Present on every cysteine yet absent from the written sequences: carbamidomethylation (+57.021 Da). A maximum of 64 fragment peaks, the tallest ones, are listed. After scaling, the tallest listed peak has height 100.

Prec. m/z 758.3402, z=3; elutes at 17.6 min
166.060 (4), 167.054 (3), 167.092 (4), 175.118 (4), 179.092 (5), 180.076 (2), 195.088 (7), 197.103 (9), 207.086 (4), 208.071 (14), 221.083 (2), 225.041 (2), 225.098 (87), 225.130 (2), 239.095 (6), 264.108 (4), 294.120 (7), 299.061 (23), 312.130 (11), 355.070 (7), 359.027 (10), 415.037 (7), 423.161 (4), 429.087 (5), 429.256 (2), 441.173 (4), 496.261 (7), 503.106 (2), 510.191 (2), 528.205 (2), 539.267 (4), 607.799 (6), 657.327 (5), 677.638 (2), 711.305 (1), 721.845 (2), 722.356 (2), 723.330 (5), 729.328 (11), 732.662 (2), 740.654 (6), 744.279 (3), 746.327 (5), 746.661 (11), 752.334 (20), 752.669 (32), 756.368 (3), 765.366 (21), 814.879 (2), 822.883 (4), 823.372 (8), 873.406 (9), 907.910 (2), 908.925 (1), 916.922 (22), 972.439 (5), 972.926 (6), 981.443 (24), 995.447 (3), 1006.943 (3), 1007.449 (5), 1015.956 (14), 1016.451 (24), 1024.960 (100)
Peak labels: 175.118 (y1) | 496.261 (y4) | 539.267 (y10++) | 607.799 (y11++) | 657.327 (y12++) | 765.366 (y14++) | 822.883 (y15++) | 873.406 (y16++) | 916.922 (y17++) | 981.443 (y18++) | 1024.960 (y19++) | 729.328 (y20+++) | 225.098 (b2) | 312.130 (b3) | 441.173 (b4) | 528.205 (b5) | 744.279 (b7) | 756.368 (y14-H2O++) | 907.910 (y17-H2O++) | 972.439 (y18-H2O++) | 972.926 (y18-NH3++) | 1015.956 (y19-H2O++) | 1016.451 (y19-NH3++) | 207.086 (b2-H2O) | 294.120 (b3-H2O) | 423.161 (b4-H2O) | 510.191 (b5-H2O) | 197.103 (a2) | 752.334 (precursor-H2O+++) | 752.669 (precursor-NH3+++)
Shortlist:
- SHSESTDSEVHSGGSHRPHSR (very high)
Mods: none
Calculated monoisotopic mass: 2271.9965 Da
Precursor mass error: +1.0 ppm
Matched intensity: 73%
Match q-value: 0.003
Source protein: Filaggrin-2 (FLG2, Q5D862)
Location: 1575-1595
Organism: Homo sapiens
Precursor neutral mass: 2271.999 Da
Termini: one end was not made by the enzyme
Residues whose order the peaks leave open: S8-E9, S12-R17, P18-S20

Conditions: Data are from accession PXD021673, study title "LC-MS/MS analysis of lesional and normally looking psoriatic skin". This sample is of Homo sapiens origin. Enzyme used for proteolysis: trypsin. Recorded with HCD fragmentation (instrument: Q Exactive).